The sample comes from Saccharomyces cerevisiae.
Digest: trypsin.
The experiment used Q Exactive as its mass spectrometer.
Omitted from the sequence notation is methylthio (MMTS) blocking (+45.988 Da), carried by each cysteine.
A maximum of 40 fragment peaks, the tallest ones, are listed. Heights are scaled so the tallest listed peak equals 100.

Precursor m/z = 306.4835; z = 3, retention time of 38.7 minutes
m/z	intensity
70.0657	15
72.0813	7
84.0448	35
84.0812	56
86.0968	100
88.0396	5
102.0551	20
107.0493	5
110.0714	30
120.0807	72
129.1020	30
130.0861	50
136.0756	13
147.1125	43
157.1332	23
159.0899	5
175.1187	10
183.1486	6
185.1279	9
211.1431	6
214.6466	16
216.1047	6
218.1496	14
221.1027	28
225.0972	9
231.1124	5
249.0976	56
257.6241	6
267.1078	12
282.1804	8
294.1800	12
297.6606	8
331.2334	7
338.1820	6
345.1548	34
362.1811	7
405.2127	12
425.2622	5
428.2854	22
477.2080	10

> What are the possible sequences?
EHIDEFK
Estimated confidence: firm, 98%

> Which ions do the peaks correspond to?
147.1125 y1; 294.1800 y2; 267.1078 b2; 129.1020 y1-H2O; 130.0861 y1-NH3; 405.2127 y3-H2O; 249.0976 b2-H2O; 362.1811 b3-H2O; 477.2080 b4-H2O; 102.0551 a1; 84.0448 Imm-E-H2O; 84.0812 Imm-K-NH3; 86.0968 Imm-L/I; 88.0396 Imm-D; 110.0714 Imm-H; 120.0807 Imm-F

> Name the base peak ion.
The ion Imm-L/I gives the peak at m/z 86.0968; it corresponds to the immonium ion of leucine or isoleucine.

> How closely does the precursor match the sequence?
The deviation from the calculated m/z of 306.4836 is -0.4 ppm.